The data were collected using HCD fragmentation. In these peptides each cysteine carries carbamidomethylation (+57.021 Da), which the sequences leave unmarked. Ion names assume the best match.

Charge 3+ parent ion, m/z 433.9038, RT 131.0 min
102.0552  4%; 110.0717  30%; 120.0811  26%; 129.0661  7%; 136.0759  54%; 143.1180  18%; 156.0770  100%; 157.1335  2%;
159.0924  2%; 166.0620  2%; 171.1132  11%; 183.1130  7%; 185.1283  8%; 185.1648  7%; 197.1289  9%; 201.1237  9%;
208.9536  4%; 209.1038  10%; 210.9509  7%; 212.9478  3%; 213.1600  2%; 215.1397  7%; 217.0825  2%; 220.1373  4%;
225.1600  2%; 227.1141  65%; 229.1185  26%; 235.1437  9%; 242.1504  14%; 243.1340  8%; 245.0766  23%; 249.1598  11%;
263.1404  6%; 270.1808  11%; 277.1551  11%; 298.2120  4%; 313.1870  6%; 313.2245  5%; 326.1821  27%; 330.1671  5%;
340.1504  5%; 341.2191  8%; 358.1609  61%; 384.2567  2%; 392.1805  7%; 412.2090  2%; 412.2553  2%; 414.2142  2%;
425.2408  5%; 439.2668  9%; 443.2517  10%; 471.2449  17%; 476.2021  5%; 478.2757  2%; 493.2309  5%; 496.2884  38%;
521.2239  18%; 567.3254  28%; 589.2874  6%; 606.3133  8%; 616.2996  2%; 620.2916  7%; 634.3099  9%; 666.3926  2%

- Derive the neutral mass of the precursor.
  Result 1298.690 Da; calc: (m/z − 1.00728) × 3.

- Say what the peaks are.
  156.0770 y(1) +H, 227.1141 y(2) +A, 326.1821 y(3) +V, 439.2668 y(4) +L, 220.1373 y(4)^2, 496.2884 y(5) +G, 567.3254 y(6) +A, 666.3926 y(7) +V, 229.1185 b(2) +LD, 358.1609 b(3) +E, 471.2449 b(4) +I, 634.3099 b(5) +Y, 209.1038 y(2)-18, 340.1504 b(3)-18, 616.2996 b(5)-18, 201.1237 a(2), 330.1671 a(3), 443.2517 a(4), 606.3133 a(5), 129.0661 internal-AG, 143.1180 internal-VA-28, 171.1132 internal-VA, 185.1648 internal-LV-28, 213.1600 internal-LV, 215.1397 internal-EI-28, 217.0825 internal-DE-28, 235.1437 internal-YV-28, 242.1504 internal-AGL, 243.1340 internal-EI, 245.0766 internal-DE, 249.1598 internal-IY-28, 263.1404 internal-YV, 270.1808 internal-GLV, 277.1551 internal-IY, 341.2191 internal-VAGL, 521.2239 internal-DEIY, 102.0552 E immonium, 110.0717 H immonium, 136.0759 Y immonium

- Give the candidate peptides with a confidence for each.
  * LDEIYVAGLVAH 0.99